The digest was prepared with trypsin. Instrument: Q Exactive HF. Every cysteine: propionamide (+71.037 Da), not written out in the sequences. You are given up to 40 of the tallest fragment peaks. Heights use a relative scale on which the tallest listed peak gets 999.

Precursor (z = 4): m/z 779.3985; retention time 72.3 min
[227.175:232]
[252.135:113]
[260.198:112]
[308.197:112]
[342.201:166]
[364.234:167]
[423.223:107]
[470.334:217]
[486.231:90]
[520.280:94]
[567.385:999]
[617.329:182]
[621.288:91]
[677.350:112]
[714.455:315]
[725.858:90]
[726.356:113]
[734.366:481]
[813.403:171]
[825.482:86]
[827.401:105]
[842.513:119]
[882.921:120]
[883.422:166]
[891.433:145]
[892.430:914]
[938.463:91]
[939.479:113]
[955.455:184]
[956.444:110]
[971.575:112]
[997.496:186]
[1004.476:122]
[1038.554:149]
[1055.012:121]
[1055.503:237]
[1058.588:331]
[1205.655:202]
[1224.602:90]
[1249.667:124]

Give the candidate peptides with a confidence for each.
ILHGFKDQVGEENWQQFSEQFPPLLK
ID confidence: 0.99

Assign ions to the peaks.
227.175 = b2 | 260.198 = y2 | 308.197 = int PPL | 364.234 = b3 | 470.334 = y4 | 567.385 = y5 | 677.350 = b12++ | 714.455 = y6 | 725.858 = b13-NH3++ | 726.356 = b13-NH3++ isotope | 734.366 = b13++ | 825.482 = y7-NH3 | 827.401 = b14++ | 842.513 = y7 | 882.921 = b15-NH3++ | 883.422 = b15-NH3++ isotope | 891.433 = b15++ | 955.455 = b16++ | 1058.588 = y9 | 1205.655 = y10
Further peaks fit a co-eluting peptide: IIDPLPPIDHSEIDYPPFEK [z=3] - 342.201 = b3 | 423.223 = y3 | 520.280 = y4 | 617.329 = y5